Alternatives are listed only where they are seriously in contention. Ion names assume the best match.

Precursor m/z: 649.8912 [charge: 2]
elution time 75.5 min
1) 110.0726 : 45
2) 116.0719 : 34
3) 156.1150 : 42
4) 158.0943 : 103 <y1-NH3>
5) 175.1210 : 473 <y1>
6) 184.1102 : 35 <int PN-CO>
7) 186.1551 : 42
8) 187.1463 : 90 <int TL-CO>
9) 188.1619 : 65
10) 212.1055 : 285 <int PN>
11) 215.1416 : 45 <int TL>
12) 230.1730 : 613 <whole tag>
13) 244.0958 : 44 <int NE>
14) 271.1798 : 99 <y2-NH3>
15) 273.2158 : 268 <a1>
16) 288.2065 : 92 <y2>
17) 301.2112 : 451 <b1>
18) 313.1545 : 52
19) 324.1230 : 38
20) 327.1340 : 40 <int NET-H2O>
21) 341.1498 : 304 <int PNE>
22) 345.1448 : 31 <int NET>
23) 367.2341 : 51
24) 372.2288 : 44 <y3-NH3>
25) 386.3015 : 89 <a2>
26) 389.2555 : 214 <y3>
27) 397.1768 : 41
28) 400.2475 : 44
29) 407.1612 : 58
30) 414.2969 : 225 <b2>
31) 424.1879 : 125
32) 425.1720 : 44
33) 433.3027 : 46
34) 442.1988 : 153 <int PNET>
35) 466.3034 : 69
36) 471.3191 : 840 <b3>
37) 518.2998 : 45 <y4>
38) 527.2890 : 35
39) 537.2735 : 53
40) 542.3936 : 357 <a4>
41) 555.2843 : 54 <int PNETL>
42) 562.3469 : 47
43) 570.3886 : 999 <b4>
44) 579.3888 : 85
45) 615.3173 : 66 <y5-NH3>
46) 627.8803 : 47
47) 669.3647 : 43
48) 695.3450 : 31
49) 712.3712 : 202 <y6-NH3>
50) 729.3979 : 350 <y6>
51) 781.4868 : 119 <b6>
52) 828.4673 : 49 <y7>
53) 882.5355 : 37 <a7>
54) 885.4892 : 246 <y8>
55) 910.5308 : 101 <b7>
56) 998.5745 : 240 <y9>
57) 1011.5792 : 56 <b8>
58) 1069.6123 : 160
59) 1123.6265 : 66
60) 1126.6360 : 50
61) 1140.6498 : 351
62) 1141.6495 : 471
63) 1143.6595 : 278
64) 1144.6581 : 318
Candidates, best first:
- [TMT6plex]-ALGVPNETLR (high)
Modified residues: a TMT 6/10/11-plex tag on the N-terminus; Matched intensity: 72%; Bonds covered: 8 of 9; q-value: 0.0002; Protein: Carboxymuconolactone decarboxylase (Dhaf_3400, B8FPI6); Location: 34-43; Species: Desulfitobacterium hafniense

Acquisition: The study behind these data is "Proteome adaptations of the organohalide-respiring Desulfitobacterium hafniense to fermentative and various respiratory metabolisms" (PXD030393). The biological material was derived from Desulfitobacterium hafniense DCB-2. Sample details: strain: DCB-2; material: cells; extract: OFF-Gel peptide fraction; fraction: 07. Enzyme used for proteolysis: trypsin. MS instrument: Orbitrap Fusion Lumos | fragmentation: HCD.